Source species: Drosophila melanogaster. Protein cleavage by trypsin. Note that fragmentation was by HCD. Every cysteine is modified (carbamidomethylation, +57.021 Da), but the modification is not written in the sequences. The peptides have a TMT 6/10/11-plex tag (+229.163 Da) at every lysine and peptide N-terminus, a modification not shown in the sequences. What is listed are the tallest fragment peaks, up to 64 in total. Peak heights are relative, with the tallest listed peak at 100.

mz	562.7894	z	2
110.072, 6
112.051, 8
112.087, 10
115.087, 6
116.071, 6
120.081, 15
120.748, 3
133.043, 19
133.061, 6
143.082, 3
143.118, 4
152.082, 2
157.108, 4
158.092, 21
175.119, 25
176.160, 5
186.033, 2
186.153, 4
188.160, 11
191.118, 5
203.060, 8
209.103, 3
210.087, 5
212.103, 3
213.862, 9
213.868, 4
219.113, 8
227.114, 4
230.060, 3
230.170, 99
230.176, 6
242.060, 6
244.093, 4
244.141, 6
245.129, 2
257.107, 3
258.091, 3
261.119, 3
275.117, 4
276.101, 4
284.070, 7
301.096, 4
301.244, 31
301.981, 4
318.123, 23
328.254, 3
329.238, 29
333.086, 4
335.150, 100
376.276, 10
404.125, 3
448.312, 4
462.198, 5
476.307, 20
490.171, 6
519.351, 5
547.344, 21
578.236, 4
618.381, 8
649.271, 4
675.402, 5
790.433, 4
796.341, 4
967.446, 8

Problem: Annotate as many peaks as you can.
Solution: 175.12 -> y(1) +R | 335.15 -> y(2) +C | 578.24 -> y(5) +AGD | 649.27 -> y(6) +A | 796.34 -> y(7) +F | 329.24 -> b(1) +V | 476.31 -> b(2) +F | 547.34 -> b(3) +A | 618.38 -> b(4) +A | 675.40 -> b(5) +G | 790.43 -> b(6) +D | 157.11 -> y(1)-H2O | 158.09 -> y(1)-NH3 | 318.12 -> y(2)-NH3 | 490.17 -> y(4)-NH3 | 301.24 -> a(1) | 448.31 -> a(2) | 519.35 -> a(3) | 115.09 -> internal-AA-CO | 143.08 -> internal-AA | 191.12 -> internal-FA-CO | 219.11 -> internal-FA | 244.09 -> internal-AGD | 333.09 -> internal-GDC | 404.13 -> internal-AGDC | 112.09 -> R-NH3 immonium | 120.08 -> F immonium | 133.04 -> C(cam) immonium | 230.17 -> whole tag

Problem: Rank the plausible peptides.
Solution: VFAAGDCR
Match confidence: 99%